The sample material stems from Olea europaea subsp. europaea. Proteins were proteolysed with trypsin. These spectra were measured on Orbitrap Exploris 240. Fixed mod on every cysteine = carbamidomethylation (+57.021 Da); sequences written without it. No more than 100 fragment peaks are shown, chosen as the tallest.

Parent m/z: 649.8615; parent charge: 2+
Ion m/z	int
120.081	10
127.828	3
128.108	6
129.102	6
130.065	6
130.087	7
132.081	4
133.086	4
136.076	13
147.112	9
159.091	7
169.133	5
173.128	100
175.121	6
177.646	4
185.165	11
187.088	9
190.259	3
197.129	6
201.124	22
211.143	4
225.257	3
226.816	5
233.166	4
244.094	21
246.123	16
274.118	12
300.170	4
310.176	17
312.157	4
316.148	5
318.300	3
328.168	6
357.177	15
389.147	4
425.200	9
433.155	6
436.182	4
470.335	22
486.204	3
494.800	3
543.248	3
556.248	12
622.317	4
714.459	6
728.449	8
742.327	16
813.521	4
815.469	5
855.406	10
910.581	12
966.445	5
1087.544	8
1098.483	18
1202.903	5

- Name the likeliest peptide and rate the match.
  SWDPVMIPLLK
Chance of being right: 99%

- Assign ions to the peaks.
  147.112 [y1] | 470.335 [y4] | 714.459 [y6] | 813.521 [y7] | 910.581 [y8] | 274.118 [b2] | 389.147 [b3] | 486.204 [b4] | 129.102 [y1-H2O] | 130.087 [y1-NH3] | 246.123 [a2] | 159.091 [immonium W]

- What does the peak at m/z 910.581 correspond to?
  The identity of the m/z 910.581 peak is y8: the last 8 residues (PVMIPLLK), charge 1+.

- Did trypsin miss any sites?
  No missed sites.

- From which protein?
  glucan endo-1,3-beta-D-glucosidase (OLEA9_A012494, A0A8S0VAB7), residues 173 to 183.